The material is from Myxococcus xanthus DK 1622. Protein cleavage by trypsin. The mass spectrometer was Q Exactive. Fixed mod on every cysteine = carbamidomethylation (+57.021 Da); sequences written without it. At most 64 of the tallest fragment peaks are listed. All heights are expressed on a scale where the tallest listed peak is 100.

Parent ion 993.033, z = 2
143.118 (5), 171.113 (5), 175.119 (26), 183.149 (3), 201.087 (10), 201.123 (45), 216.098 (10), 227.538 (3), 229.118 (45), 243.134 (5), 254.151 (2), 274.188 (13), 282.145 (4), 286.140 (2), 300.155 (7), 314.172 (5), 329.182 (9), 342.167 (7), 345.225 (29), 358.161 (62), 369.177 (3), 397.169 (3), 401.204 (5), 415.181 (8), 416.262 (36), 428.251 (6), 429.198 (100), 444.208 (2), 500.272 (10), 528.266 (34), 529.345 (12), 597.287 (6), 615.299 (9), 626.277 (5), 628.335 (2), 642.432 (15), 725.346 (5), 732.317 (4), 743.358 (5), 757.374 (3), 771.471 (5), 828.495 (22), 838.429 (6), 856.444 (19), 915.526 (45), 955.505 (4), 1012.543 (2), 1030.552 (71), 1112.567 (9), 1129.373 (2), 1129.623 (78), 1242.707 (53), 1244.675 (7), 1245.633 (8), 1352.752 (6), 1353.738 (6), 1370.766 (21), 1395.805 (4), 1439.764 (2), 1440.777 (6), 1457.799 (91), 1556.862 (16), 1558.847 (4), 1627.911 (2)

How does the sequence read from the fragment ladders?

A neutral mass of 1984.051 Da follows from the precursor at m/z 993.033 with charge 2+.

y fragments, read from the C-terminus, starting with one water and one proton (19.018):
y1 175.119: +156.101 = R
y2 274.188: +99.069 = V
y3 345.225: +71.037 = A
y4 416.262: +71.037 = A
y5 529.345: +113.083 = L/I
y6 642.432: +113.087 = L/I
y7 771.471: +129.039 = E
y8 828.495: +57.024 = G
y9 915.526: +87.031 = S
y10 1030.552: +115.026 = D
y11 1129.623: +99.071 = V
y12 1242.707: +113.084 = L/I
y13 1370.766: +128.059 = Q
y14 1457.799: +87.033 = S
y15 1556.862: +99.063 = V
y16 1627.911: +71.049 = A
The whole peptide (MH+) lies 357.15 above the last y ion, matching unidentified residues

From the N-terminus, the b series, with one proton (1.007) as its origin:
b2 229.118: +228.111 = a gap consistent with D + L/I, or E + V, or M + P
b3 358.161: +129.043 = E
b4 429.198: +71.037 = A
b5 528.266: +99.068 = V
b6 615.299: +87.033 = S
b7 743.358: +128.059 = Q
b8 856.444: +113.086 = L/I
b9 955.505: +99.061 = V

Together the steps give [228.111]EAVSQLVDSGELLAAVR, with each open stretch written as its mass. I and L are not distinguished.

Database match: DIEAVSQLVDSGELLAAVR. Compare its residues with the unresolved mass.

228.111 Da is DI, whose residues add up to 228.111.
Calculated mass 1984.048 Da; observed 1984.051 Da.

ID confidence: secure, 99%
What each peak is: 175.119 is y1 | 274.188 is y2 | 345.225 is y3 | 416.262 is y4 | 529.345 is y5 | 642.432 is y6 | 771.471 is y7 | 828.495 is y8 | 915.526 is y9 | 1030.552 is y10 | 1129.623 is y11 | 1242.707 is y12 | 1370.766 is y13 | 1457.799 is y14 | 1556.862 is y15 | 1627.911 is y16 | 229.118 is b2 | 358.161 is b3 | 429.198 is b4 | 528.266 is b5 | 615.299 is b6 | 743.358 is b7 | 856.444 is b8 | 955.505 is b9 | 1012.543 is y10-H2O | 1352.752 is y13-H2O | 1353.738 is y13-NH3 | 1440.777 is y14-NH3 | 597.287 is b6-H2O | 725.346 is b7-H2O | 838.429 is b8-H2O | 201.123 is a2 | 401.204 is a4 | 500.272 is a5 | 143.118 is internal AV-CO | 171.113 is internal AV | 201.087 is internal EA | 216.098 is internal SQ | 243.134 is internal IE | 282.145 is internal EAV-H2O | 300.155 is internal EAV | 314.172 is internal IEA | 329.182 is internal SQL | 428.251 is internal VSQL